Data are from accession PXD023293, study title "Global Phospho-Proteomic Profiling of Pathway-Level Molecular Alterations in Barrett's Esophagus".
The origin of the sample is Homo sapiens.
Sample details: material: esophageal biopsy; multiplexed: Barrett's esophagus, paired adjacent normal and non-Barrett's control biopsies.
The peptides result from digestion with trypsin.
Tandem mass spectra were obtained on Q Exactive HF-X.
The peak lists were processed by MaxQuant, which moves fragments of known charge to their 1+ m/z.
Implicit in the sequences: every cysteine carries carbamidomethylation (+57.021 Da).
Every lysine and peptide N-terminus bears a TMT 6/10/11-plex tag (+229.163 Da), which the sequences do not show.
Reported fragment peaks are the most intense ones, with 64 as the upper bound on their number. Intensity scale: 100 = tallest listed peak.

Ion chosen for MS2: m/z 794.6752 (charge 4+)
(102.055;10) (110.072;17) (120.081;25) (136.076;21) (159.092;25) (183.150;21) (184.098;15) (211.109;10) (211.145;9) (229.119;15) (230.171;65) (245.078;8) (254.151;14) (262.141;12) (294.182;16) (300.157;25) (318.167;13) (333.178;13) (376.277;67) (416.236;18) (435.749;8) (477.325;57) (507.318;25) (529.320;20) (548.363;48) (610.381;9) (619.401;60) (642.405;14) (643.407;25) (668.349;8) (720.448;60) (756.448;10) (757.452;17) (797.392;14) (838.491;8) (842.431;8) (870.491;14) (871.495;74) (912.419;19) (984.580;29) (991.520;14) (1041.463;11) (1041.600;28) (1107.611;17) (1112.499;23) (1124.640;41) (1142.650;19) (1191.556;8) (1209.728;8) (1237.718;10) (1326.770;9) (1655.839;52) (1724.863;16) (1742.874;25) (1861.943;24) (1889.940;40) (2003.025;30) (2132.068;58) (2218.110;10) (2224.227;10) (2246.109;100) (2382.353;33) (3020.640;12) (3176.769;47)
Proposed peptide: SYTSEDEAWKSFLENPLTAATK
Chance of being right: 99%
Modified residues: only the fixed ones
Calculated mass: 3174.6693 Da
Mass error: +0.7 ppm
Explained intensity: 57%
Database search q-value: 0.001
Species: Homo sapiens
Neutral mass: 3174.672 Da
Residues the ladder does not order: S1-S4, W9-K10, P16-L17
Identified fragments: imm E = 102.055 | imm F = 120.081 | imm Y = 136.076 | imm W = 159.092 | PL-28 internal = 183.150 | PL internal = 211.145 | tag ion = 230.171 | ED internal = 245.078 | y1 = 376.277 | y2 = 477.325 | y3 = 548.363 | y4 = 619.401 | b4 = 668.349 | y5 = 720.448 | b5 = 797.392 | b6 = 912.419 | b7 = 1041.463 | b8 = 1112.499 | b10 = 1655.839 | b11-18 = 1724.863 | b11 = 1742.874 | a12 = 1861.943 | b12 = 1889.940 | b13 = 2003.025 | b14 = 2132.068 | a15 = 2218.110 | b15 = 2246.109